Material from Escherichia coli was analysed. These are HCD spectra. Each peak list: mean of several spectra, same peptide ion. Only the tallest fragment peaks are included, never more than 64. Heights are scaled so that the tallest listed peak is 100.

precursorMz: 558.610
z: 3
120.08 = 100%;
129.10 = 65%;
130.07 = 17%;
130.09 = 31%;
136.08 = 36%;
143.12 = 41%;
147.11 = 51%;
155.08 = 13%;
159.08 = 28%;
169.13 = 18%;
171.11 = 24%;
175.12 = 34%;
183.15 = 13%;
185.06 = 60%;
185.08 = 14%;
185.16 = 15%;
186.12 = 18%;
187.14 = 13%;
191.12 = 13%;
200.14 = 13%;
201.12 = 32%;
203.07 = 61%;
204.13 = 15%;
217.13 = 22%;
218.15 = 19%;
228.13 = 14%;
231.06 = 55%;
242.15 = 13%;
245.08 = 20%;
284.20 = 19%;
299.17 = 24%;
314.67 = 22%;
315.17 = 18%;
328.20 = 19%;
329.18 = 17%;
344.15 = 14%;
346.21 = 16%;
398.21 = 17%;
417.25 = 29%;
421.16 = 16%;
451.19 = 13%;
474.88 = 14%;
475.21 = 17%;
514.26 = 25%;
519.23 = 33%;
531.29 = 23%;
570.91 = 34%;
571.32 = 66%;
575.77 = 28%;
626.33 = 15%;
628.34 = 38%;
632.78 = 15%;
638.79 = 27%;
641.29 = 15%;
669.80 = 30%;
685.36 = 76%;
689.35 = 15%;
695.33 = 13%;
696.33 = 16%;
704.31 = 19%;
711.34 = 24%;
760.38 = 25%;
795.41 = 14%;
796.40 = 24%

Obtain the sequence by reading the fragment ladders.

With a charge of 3+, the precursor at m/z 558.610 amounts to 1672.808 Da as a neutral molecule.

y series | from C-terminus | start H2O + H+ (19.018):
y1 147.11: +128.09 = K
y2 218.15: +71.04 = A
y3 346.21: +128.06 = Q
y4 417.25: +71.04 = A
y5 531.29: +114.04 = N
y6 628.34: +97.05 = P
y7 685.36: +57.02 = G
The whole peptide (MH+) lies 988.46 above the last y ion, matching a gap, left open

b ladder from the N-terminus, baseline proton = 1.007:
b2 231.06: +230.05 = a mass that would fit D + D
b3 344.15: +113.09 = L/I

Given the precursor mass, the b ion at 344.15 and the y ion at 685.36 break bonds that are 645.31 apart: a gap, left open

The steps fix (230.05 Da)L(645.31 Da)GPNAQAK, where a mass stands for residues that they leave open. L is written for L/I.

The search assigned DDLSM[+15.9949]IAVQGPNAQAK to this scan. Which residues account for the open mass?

The gap of 230.05 is DD, calculated 230.054.
The gap of 645.31 is SM[+15.9949]IAVQ, calculated 645.316.
Its calculated mass is 1672.809 Da, and the precursor gives 1672.808.

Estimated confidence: 99%
Identified fragments: 685.36: y7; 129.10: y1-H2O; 203.07: a2; 231.06: b2; 147.11: y1; 628.34: y6; 201.12: y2-NH3; 130.09: y1-NH3; 417.25: y4; 514.26: y5-NH3; 796.40: y8-NH3; 299.17: internal AVQ; 531.29: y5; 314.67: y6(2+); 328.20: y3-H2O; 218.15: y2; 284.20: internal IAV; 315.17: y6(2+) 13C; 329.18: y3-NH3; 346.21: y3; 344.15: b3; 200.14: y2-H2O